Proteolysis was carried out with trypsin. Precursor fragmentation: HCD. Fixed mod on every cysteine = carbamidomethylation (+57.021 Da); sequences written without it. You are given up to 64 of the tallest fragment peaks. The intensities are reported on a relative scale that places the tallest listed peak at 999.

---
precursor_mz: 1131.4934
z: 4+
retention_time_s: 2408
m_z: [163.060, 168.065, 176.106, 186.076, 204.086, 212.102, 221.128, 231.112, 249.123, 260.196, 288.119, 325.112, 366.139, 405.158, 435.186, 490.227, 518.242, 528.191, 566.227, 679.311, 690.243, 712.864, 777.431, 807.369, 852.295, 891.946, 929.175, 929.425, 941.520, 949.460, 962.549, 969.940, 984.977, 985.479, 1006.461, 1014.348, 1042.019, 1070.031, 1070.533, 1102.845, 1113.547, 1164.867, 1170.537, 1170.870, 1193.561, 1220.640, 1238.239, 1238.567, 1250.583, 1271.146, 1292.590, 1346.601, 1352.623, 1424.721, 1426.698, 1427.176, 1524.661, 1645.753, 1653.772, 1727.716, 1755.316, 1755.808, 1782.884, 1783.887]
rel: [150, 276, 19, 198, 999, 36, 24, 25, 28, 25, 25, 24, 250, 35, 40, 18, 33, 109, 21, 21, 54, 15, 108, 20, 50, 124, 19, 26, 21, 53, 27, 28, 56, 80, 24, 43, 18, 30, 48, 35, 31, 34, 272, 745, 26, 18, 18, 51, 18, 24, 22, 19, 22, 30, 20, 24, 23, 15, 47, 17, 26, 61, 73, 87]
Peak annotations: 204.086 = oxonium HexNAc, 1170.870 = Y1(3+) M+1, 168.065 = oxonium HexNAc-2H2O, 1170.537 = Y1(3+), 366.139 = oxonium HexHexNAc, 186.076 = oxonium HexNAc-H2O, 891.946 = y15(2+), 528.191 = oxonium Hex2HexNAc, 777.431 = y6, 1783.887 = y15 M+1, 985.479 = y17(2+) M+1, 1782.884 = y15, 1755.808 = Y1(2+) M+1, 984.977 = y17(2+), 949.460 = y16(2+), 1238.567 = Y2(3+) M+1, 1070.533 = y19(2+) M+1, 1653.772 = Y0(2+), 435.186 = b4, 212.102 = int. PN, 405.158 = int. PCF, 1102.845 = Y0(3+), 518.242 = int. PCFI, 1113.547 = y20(2+), 1424.721 = y12, 1070.031 = y19(2+), 249.123 = b2, 962.549 = y8, 1193.561 = y21(2+), 1755.316 = Y1(2+), 288.119 = int. TAD, 260.196 = y2, 231.112 = b2-18, 221.128 = a2, 566.227 = b5, 679.311 = b6, 807.369 = b7, 1250.583 = y22(2+), 1220.640 = y10, 1238.239 = Y2(3+), 712.864 = y12(2+)
Peptide call: FTADMLQN[+1216.4229]CSGLADPNFGFEEGKPCFIIK - 90%
Modifications: an N-glycan of composition HexNAc2Hex5 on N8
Molecular formula: C193H296N38O80S3
Mass error: +0.5 ppm
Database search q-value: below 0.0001
Residues the ladder does not order: F1-T2, A3-D4, G11-L12, P15-F17, G18-F19, G22-K23, P24-I27, I28-K29